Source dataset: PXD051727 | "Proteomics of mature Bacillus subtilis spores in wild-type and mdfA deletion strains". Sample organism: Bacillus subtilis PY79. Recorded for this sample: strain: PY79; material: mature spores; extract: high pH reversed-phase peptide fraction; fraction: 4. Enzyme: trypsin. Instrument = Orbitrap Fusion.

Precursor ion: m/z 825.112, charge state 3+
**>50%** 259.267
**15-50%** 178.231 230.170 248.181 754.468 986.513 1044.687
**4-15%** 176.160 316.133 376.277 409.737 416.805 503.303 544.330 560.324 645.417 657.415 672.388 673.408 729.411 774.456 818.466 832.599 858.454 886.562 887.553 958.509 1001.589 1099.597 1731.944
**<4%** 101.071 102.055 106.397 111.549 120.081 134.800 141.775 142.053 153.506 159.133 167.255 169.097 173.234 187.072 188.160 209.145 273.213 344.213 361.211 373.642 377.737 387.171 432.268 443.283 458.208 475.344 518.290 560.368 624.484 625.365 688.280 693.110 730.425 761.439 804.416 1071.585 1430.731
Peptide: (tmt)-NVTQGEQIPAM(ox)AAVPPTM(ox)K(tmt)
ID confidence: confident
Also possible: none in contention
PTMs: a TMT 6/10/11-plex tag on the N-terminus, oxidation on M11, oxidation on M18 and a TMT 6/10/11-plex tag on K19 | Monoisotopic mass: 2472.3122 Da | Bonds covered: 11 of 18 | Protein match: Oligopeptide ABC transporter substrate-binding protein OppA (oppA, A0AAQ3IIV1) | Protein positions: 333-351 | Protein's organism: Bacillus subtilis | Precursor neutral mass: 2472.314 Da
Peak labels:
754.468 y_5-CH4SO
986.513 b_7
230.170 intact tag
1099.597 b_8
376.277 y_1
858.454 b_6
818.466 y_5
316.133 internal-PAM(ox)
672.388 b_4
657.415 y_4-CH4SO
544.330 b_3
409.737 y_5 2+
729.411 b_5
443.283 b_2
387.171 internal-PAM(ox)A
377.737 y_5-CH4SO 2+
458.208 internal-PAM(ox)AA
361.211 y_4 2+
344.213 b_1
102.055 imm. E
101.071 imm. Q